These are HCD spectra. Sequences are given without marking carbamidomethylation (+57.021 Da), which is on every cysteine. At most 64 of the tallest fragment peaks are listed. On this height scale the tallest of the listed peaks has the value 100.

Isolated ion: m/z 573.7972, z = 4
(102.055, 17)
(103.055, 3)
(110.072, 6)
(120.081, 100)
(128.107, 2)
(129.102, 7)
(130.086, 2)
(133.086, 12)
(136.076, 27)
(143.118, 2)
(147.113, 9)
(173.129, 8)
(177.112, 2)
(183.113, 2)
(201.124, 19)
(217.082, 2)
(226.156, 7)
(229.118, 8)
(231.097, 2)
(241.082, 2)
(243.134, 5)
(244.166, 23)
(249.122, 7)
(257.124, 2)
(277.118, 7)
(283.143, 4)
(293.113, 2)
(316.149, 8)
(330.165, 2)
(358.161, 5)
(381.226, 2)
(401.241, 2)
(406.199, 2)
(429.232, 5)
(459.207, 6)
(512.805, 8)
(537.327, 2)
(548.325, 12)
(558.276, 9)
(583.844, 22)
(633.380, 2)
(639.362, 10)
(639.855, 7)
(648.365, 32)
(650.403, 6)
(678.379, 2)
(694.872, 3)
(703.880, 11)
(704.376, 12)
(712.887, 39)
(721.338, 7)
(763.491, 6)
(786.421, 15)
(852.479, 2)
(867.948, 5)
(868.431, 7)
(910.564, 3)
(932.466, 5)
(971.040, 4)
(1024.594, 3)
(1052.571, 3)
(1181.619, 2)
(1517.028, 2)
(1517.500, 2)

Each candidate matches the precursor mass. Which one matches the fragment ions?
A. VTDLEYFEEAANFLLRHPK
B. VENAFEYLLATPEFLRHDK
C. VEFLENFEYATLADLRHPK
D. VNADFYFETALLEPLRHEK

VTDLEYFEEAANFLLRHPK, candidate A. The b and y ion matches total 21 for A, 2 for B, 6 for C and 1 for D.

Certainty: 99%
Assigned peaks: 102.055 -> Imm-E, 110.072 -> Imm-H, 120.081 -> Imm-F, 129.102 -> y1-H2O, 130.086 -> y1-NH3, 136.076 -> Imm-Y, 147.113 -> y1, 173.129 -> a2, 183.113 -> b2-H2O, 201.124 -> b2, 217.082 -> int TD, 226.156 -> y2-H2O, 229.118 -> int DL, 243.134 -> int LE, 244.166 -> y2, 249.122 -> int FE-CO, 257.124 -> int AAN, 277.118 -> int FE, 293.113 -> int EY, 316.149 -> b3, 330.165 -> int TDL, 358.161 -> int DLE, 381.226 -> y3, 401.241 -> a4, 406.199 -> int LEY, 429.232 -> b4, 459.207 -> int TDLE, 512.805 -> y8++, 537.327 -> y4, 548.325 -> y9++, 558.276 -> b5, 583.844 -> y10++, 633.380 -> y5-NH3, 639.362 -> y11-H2O++, 639.855 -> y11-NH3++, 648.365 -> y11++, 650.403 -> y5, 703.880 -> y12-H2O++, 704.376 -> y12-NH3++, 712.887 -> y12++, 721.338 -> b6, 763.491 -> y6, 786.421 -> y13++, 867.948 -> y14++, 910.564 -> y7, 932.466 -> y15++, 1024.594 -> y8